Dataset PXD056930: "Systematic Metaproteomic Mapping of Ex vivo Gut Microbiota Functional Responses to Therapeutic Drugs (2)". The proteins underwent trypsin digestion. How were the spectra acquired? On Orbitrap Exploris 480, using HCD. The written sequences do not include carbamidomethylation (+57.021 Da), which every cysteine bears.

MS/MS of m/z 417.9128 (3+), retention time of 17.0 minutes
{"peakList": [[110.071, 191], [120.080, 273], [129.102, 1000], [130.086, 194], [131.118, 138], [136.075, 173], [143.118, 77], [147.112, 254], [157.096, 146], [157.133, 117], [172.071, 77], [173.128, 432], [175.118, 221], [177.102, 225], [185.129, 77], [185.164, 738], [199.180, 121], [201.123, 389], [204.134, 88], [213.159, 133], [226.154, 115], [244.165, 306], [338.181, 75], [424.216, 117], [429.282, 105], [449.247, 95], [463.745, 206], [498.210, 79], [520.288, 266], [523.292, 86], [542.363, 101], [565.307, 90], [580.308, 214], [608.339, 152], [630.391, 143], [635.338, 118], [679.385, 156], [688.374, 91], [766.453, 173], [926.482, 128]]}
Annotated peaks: y1-H2O (129.102); a2 (185.164); y2 (244.165); y9(2+) (520.288); y1 (147.112); y8(2+) (463.745); y1-NH3 (130.086); imm(H) (110.071); y7 (766.453); b2 (213.159); y8 (926.482); y2-H2O (226.154); y4 (429.282); y5 (542.363); internal LCSH (498.210); internal SHL (338.181)
Peptide call: VILCSHLGKPK
Match probability: 99%
Other possibilities: n/a
Elemental formula: C56H98N16O14S | Calculated mass: 1250.7169 Da | Neutral mass: 1250.717 Da | Order not fixed by the main ion series: V1-I2, S5-H6, G8-K9